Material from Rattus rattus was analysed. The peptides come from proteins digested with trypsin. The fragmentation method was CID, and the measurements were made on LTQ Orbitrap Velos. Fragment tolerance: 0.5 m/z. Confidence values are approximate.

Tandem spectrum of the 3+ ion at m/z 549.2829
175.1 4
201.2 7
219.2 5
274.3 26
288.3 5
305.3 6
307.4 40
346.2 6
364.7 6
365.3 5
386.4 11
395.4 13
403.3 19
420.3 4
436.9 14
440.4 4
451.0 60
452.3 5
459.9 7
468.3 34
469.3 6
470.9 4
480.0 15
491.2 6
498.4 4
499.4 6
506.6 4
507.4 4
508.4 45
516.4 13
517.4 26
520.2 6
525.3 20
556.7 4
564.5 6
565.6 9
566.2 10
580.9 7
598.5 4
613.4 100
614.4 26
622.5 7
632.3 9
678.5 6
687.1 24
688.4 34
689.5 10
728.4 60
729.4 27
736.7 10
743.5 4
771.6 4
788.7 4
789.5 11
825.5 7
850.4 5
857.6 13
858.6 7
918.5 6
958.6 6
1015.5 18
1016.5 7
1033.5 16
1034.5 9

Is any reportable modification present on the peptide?
Yes. Modification list: an iTRAQ 8-plex tag on the N-terminus.

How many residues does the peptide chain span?
The peptide has 11 residues.

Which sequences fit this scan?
{"(+304.21)-YGYTEDPLEVR": "99%"}

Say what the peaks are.
175.1,y1
274.3,y2
403.3,y3
516.4,y4
613.4,y5
307.4,y5^2+
728.4,y6
364.7,y6^2+
857.6,y7
958.6,y8
480.0,y8^2+
468.3,b1
525.3,b2
688.4,b3
789.5,b4
395.4,b4^2+
918.5,b5
459.9,b5^2+
1033.5,b6
517.4,b6^2+
566.2,b7^2+
622.5,b8^2+
687.1,b9^2+
736.7,b10^2+
498.4,y4-H2O
499.4,y4-NH3
580.9,y10-H2O^2+
507.4,b2-H2O
451.0,b5-H2O^2+
1015.5,b6-H2O
508.4,b6-H2O^2+
440.4,a1
469.3,b1 iso1
614.4,y5 iso1
689.5,b3 iso1
729.4,y6 iso1
858.6,y7 iso1
1016.5,b6-H2O iso1
1034.5,b6 iso1

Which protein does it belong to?
Zinc finger protein 638 (Zfp638, A0ABK0LYF2, Rattus norvegicus), residues 313 to 323; the same sequence is also encoded elsewhere (other genes: 1).

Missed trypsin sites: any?
None were missed.

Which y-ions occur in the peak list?
y1, y2, y3, y4, y5, y6, y7 and y8.

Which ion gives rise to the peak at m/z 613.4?
The peak at m/z 613.4 belongs to y5, i.e. the last 5 residues (PLEVR), charge 1+.